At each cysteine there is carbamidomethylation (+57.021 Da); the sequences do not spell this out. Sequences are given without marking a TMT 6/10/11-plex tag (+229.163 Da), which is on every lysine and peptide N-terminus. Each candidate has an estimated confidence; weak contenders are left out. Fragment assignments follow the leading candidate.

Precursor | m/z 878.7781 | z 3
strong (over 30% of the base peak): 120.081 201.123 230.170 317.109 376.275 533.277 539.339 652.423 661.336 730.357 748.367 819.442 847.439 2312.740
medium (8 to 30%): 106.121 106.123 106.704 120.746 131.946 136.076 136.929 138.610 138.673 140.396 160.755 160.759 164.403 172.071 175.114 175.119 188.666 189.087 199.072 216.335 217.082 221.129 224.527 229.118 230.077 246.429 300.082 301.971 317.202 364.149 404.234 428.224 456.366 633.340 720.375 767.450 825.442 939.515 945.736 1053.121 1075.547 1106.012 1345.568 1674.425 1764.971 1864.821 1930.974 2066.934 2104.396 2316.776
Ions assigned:
- 376.275: y1 +K
- 539.339: y2 +Y
- 652.423: y3 +I
- 767.450: y4 +D
- 317.202: b1 +S
- 404.234: b2 +S
- 533.277: b3 +E
- 661.336: b4 +Q
- 748.367: b5 +S
- 847.439: b6 +V
- 1075.547: b8 +LD
- 730.357: b5-18
- 633.340: a4
- 720.375: a5
- 819.442: a6
- 189.087: internal-SE-28
- 199.072: internal-SE-18
- 201.123: internal-IS
- 217.082: internal-SE
- 229.118: internal-LD
- 230.077: internal-ND
- 317.109: internal-SND
- 364.149: internal-DTF
- 120.081: Imm-F
- 136.076: Imm-Y
- 230.170: cleaved tag
First choice: SSEQSVLDTFDDISNDIYK [near certain]
Elemental formula: C109[13C]8H182N24[15N]2O42
Theoretical neutral mass: 2633.3114 Da
Precursor mass error: +0.4 ppm
From protein: LD02225p (Utx, Q9VL07)
Protein positions: 558-576

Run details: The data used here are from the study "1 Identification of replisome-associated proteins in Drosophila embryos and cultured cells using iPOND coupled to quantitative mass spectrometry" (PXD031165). organism=Drosophila melanogaster. Sample conditions: material: whole embryos; time: 3-5 h after egg laying (post-MZT); extract: iPOND streptavidin pull-down of EdU-labelled nascent chromatin; multiplexed conditions: EdU pulse and thymidine chase replicates. Proteins were cut into peptides with trypsin. The spectra were recorded with HCD fragmentation.